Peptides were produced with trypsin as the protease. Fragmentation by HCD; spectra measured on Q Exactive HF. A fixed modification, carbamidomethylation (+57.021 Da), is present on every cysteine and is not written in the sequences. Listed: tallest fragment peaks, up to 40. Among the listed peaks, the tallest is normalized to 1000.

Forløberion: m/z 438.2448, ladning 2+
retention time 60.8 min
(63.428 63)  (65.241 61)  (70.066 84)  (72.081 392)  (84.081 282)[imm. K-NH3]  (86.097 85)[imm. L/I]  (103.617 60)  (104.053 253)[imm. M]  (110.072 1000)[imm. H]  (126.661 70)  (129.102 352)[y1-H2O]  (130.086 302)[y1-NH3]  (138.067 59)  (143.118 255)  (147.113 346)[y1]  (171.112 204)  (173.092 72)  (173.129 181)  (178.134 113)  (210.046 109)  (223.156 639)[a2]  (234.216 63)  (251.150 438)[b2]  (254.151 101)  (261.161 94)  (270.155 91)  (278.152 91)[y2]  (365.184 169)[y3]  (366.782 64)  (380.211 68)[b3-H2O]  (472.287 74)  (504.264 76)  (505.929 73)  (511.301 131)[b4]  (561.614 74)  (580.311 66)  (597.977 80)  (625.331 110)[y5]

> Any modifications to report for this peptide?
Negative.

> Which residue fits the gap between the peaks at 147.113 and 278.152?
The distance between the peaks is 131.039, which fits the residue mass of methionine (M), 131.040.

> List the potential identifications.
HIFLSMK (95%)